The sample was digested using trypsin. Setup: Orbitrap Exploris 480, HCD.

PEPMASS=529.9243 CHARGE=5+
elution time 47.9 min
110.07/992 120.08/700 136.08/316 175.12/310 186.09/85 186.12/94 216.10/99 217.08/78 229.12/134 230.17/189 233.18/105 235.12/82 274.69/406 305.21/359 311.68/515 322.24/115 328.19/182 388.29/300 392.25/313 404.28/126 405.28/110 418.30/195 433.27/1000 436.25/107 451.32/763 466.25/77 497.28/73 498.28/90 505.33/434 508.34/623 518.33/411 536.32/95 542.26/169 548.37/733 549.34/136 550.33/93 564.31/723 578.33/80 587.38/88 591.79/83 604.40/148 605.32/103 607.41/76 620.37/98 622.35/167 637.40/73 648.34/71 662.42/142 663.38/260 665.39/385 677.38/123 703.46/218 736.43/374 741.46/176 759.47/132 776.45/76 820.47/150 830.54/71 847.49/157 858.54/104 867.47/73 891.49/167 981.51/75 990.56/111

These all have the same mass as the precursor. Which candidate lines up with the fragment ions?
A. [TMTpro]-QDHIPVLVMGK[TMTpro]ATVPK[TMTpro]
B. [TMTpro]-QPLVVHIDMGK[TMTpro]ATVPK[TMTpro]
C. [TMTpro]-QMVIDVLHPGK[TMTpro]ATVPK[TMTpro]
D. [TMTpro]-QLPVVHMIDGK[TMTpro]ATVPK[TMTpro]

(C)

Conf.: 99%
Ion assignments:
mz,ion
110.07,imm(H)
274.69,y2++
305.21,tag ion
328.19,int. VID
405.28,a1
433.27,b1
451.32,y1
536.32,a2
548.37,y2
564.31,b2
587.38,int. PGK[TMTpro]
663.38,b3
703.46,y8++
759.47,int. PGK[TMTpro]AT
858.54,int. PGK[TMTpro]ATV
891.49,b5
990.56,b6